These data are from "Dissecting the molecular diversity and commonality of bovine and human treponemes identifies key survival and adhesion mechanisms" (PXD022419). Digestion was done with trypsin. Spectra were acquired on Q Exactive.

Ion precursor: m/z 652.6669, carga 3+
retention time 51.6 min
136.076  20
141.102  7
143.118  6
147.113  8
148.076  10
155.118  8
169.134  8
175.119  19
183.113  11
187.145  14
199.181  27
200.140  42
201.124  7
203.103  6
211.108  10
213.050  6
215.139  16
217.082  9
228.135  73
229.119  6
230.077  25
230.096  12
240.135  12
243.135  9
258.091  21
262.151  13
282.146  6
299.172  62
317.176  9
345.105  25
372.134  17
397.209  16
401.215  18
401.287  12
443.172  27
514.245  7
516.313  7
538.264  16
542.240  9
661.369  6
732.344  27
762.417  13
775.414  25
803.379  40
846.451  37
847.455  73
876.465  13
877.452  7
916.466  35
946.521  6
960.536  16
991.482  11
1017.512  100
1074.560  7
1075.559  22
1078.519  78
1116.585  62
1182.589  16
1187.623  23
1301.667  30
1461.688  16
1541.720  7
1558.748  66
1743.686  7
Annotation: {"175.12": "y1 +R", "262.15": "y2 +S", "538.26": "y4 +FE", "732.34": "y5 +H[Carbamidomethyl]", "803.38": "y6 +A", "916.47": "y7 +L", "1017.51": "y8 +T", "1116.59": "y9 +V", "1187.62": "y10 +A", "1301.67": "y11 +N", "1461.69": "y12 +C[Carbamidomethyl]", "1558.75": "y13 +P", "228.14": "b2 +NL", "299.17": "b3 +A", "1541.72": "y13-NH3", "211.11": "b2-NH3", "282.15": "b3-NH3", "200.14": "a2", "183.11": "internal VT-H2O", "187.15": "internal TL-CO", "201.12": "internal VT", "215.14": "internal TL", "217.08": "internal ES", "230.10": "internal PC[Carbamidomethyl]-CO", "258.09": "internal PC[Carbamidomethyl]", "372.13": "internal PC[Carbamidomethyl]N", "443.17": "internal PC[Carbamidomethyl]NA", "542.24": "internal AH[Carbamidomethyl]FE"}
Hits:
* NLAVPC[Carbamidomethyl]NAVTLAH[Carbamidomethyl]FESR [0.90]
Molecular formula: C84H134N26O26S | Calculated mass: 1954.9683 Da | Backbone bonds with an ion: 14 of 16